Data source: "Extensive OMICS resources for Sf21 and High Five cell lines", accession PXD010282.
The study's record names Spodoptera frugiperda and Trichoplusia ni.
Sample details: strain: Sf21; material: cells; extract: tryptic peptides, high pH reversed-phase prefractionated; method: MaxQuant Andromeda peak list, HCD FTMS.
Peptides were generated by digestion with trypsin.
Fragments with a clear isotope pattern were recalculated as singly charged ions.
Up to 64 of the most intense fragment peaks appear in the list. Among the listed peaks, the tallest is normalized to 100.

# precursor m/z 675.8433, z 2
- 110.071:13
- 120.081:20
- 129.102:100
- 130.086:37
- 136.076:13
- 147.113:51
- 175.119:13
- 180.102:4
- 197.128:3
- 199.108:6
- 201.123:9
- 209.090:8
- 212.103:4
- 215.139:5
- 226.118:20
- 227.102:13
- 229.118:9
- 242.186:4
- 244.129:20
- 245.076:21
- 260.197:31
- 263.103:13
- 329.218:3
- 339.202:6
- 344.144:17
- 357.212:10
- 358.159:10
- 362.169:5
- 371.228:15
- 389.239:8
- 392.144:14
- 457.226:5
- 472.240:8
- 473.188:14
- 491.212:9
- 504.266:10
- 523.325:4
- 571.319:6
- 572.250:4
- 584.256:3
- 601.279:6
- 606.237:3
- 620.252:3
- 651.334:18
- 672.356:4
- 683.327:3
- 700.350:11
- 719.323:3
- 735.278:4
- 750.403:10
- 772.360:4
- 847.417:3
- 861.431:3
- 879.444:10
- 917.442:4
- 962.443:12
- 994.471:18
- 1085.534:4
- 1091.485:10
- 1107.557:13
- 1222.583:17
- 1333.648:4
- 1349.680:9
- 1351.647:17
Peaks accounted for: [(120.08, "imm F"), (129.10, "y1-H2O"), (130.09, "y1-NH3"), (147.11, "y1"), (201.12, "int. DI-CO"), (226.12, "b2-H2O"), (227.10, "b2-NH3"), (229.12, "int. DI"), (242.19, "y2-H2O"), (244.13, "b2"), (245.08, "int. DE"), (260.20, "y2"), (263.10, "int. FD"), (329.22, "a3"), (339.20, "b3-H2O"), (344.14, "int. DID"), (357.21, "b3"), (358.16, "int. IDE"), (362.17, "int. VFD"), (371.23, "y3-H2O"), (389.24, "y3"), (392.14, "int. FDE"), (457.23, "int. IDEV"), (472.24, "b4"), (473.19, "int. DIDE"), (491.21, "int. DEVF"), (504.27, "y4"), (584.26, "b5-NH3"), (601.28, "b5"), (651.33, "y5"), (672.36, "a6"), (683.33, "b6-NH3"), (700.35, "b6"), (750.40, "y6"), (847.42, "b7"), (861.43, "y7-H2O"), (879.44, "y7"), (962.44, "b8"), (994.47, "y8"), (1091.49, "b9"), (1107.56, "y9"), (1222.58, "y10")]
Possible sequences:
  KDIDEVFDEIK (confidence 0.99)
Modifications: none
Chemical formula: C60H95N13O22
Calculated mass: 1349.6715 Da
Precursor mass error: +0.4 ppm
Share of listed intensity explained: 82%
Bonds covered: 10 of 10
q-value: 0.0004
Measured neutral mass: 1349.672 Da
Order not fixed by the main ion series: none